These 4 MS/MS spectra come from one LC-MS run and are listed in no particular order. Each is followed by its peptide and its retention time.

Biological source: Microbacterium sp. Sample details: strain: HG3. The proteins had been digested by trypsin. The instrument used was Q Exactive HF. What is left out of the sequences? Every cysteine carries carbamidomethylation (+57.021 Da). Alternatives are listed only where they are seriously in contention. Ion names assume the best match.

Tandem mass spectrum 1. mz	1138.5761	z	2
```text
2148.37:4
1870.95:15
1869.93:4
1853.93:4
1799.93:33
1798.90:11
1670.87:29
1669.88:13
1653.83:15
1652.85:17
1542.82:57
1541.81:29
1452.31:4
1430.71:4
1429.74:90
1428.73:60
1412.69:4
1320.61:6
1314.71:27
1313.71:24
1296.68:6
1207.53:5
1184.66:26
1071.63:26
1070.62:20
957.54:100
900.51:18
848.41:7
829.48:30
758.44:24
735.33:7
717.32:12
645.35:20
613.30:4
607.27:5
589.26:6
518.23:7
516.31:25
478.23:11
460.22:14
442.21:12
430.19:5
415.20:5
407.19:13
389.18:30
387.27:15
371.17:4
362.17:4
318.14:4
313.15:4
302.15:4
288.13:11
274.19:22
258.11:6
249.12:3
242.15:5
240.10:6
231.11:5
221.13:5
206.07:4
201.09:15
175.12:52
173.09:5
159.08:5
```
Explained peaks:
175.12,y1
274.19,y2
387.27,y3
516.31,y4
645.35,y5
758.44,y6
829.48,y7
900.51,y8
957.54,y9
1070.62,y10
1184.66,y11
1313.71,y12
1428.73,y13
1541.81,y14
1669.88,y15
1798.90,y16
159.08,b2
407.19,b4
478.23,b5
607.27,b6
735.33,b7
848.41,b8
1296.68,y12-NH3
1652.85,y15-NH3
288.13,b3-H2O
389.18,b4-H2O
460.22,b5-H2O
589.26,b6-H2O
717.32,b7-H2O
173.09,int(TA)
201.09,int(AE)
221.13,int(FT-CO)
231.11,int(FT-H2O)
240.10,int(EQ-H2O)
242.15,int(QL)
249.12,int(FT)
258.11,int(EQ)
430.19,int(TAEQ)
1071.63,y10 13C
1314.71,y12 13C
1429.74,y13 13C
Best hit: ASFTAEQLDENIGAALEEIVR 0.99
tR = 126.6 min

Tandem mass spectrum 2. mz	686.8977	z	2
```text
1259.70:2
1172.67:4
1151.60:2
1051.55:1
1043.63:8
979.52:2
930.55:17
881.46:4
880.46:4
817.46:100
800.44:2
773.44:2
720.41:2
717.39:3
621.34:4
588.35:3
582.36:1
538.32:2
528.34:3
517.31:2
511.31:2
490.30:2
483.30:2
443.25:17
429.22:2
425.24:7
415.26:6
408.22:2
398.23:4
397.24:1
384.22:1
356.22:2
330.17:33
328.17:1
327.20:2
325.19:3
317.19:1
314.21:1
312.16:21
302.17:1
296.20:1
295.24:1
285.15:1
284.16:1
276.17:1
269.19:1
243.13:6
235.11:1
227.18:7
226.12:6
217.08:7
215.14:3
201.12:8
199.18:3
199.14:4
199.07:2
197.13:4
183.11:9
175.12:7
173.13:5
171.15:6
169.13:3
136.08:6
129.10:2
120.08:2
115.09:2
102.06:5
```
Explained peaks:
175.12,y1
276.17,y2
490.30,y4
621.34,y5
720.41,y6
817.46,y7
930.55,y8
1043.63,y9
1172.67,y10
1259.70,y11
201.12,b2
330.17,b3
443.25,b4
800.44,y7-NH3
183.11,b2-H2O
312.16,b3-H2O
425.24,b4-H2O
538.32,b5-H2O
173.13,a2
302.17,a3
415.26,a4
169.13,int(PV-CO)
197.13,int(PV)
199.07,int(SE-H2O)
199.18,int(LL-CO)
215.14,int(TL)
217.08,int(SE)
227.18,int(LL)
243.13,int(EL)
328.17,int(PVM)
429.22,int(PVMT)
102.06,imm E
Best hit: LSELLPVMTLTR 0.99
tR = 90.2 min

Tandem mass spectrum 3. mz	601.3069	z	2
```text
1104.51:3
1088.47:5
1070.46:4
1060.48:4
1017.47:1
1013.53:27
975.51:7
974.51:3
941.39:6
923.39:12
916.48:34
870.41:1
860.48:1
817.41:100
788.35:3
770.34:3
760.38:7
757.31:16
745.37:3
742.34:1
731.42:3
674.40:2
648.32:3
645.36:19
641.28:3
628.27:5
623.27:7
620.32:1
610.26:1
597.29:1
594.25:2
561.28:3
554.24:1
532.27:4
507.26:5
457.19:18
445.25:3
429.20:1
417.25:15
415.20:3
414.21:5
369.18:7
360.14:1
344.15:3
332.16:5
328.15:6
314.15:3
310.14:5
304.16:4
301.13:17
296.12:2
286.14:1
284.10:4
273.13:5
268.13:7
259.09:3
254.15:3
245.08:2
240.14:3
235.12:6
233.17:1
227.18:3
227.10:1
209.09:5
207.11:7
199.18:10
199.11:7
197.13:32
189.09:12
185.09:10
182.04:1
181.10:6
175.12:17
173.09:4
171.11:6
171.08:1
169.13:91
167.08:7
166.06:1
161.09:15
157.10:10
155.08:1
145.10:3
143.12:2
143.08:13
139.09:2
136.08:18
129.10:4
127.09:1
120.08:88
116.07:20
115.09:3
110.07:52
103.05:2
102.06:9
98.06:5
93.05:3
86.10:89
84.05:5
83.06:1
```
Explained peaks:
175.12,y1
304.16,y2
417.25,y3
532.27,y4
645.36,y5
760.38,y6
817.41,y7
916.48,y8
1013.53,y9
507.26,y9++
189.09,b2
286.14,b3
171.08,b2-H2O
268.13,b3-H2O
161.09,a2
254.15,int(PVG)
344.15,int(DLD)
369.18,int(PVGD)
597.29,int(PVGDLD)
84.05,imm E-H2O
86.10,imm L/I
102.06,imm E
Best hit: STPVGDLDLER 0.99
tR = 47.3 min

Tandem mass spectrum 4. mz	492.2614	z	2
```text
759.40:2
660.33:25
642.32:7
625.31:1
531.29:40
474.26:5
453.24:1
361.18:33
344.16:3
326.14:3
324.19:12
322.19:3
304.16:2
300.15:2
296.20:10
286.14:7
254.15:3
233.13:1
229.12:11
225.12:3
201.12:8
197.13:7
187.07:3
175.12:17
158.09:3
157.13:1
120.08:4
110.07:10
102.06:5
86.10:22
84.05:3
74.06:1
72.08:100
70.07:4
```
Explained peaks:
175.12,y1
304.16,y2
361.18,y3
474.26,y4
531.29,y5
660.33,y6
759.40,y7
225.12,b2
324.19,b3
453.24,b4
158.09,y1-NH3
344.16,y3-NH3
642.32,y6-H2O
84.05,a1
197.13,a2
296.20,a3
187.07,int(EG)
201.12,int(VE-CO)
229.12,int(VE)
286.14,int(VEG)
300.15,int(EGI)
72.08,imm V
86.10,imm L/I
102.06,imm E
Best hit: [-17.0265]-QLVEGIGER 0.99
tR = 64.7 min